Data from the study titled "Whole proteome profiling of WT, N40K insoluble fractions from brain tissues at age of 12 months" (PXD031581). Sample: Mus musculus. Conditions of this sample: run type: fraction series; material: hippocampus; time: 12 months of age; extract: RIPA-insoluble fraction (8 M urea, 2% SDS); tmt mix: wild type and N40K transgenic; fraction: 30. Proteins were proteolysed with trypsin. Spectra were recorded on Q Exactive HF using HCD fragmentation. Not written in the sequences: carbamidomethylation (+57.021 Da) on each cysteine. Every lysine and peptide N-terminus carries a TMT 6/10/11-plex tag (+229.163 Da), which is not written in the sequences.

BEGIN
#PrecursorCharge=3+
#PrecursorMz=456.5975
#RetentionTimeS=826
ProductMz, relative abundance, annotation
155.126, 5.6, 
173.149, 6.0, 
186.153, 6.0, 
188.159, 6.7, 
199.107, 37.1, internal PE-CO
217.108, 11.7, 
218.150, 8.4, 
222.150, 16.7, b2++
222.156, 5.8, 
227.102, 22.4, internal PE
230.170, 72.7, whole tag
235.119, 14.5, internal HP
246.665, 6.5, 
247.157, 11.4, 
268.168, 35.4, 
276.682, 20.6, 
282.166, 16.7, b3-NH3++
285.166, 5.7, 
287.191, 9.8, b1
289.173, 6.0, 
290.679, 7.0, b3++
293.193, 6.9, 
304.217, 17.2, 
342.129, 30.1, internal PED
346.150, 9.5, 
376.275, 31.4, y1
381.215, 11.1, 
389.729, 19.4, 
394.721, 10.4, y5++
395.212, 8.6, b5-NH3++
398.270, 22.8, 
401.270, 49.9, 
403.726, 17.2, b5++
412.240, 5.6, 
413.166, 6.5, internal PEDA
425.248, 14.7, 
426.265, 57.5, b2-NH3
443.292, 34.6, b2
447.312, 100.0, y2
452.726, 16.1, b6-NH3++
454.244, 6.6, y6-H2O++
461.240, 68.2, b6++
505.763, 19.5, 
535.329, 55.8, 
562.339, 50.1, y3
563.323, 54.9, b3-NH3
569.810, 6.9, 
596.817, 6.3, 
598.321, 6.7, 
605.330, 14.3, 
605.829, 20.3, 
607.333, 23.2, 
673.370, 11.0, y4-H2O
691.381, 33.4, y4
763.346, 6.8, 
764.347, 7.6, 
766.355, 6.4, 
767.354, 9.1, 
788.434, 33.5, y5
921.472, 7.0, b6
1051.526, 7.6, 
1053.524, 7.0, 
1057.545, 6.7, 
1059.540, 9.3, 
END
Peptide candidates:
1. GRHPEDAK - 99%
Formula: C53[13C]8H100N16[15N]2O17
Precursor mass error: -1.2 ppm
Bond coverage: 7 of 7
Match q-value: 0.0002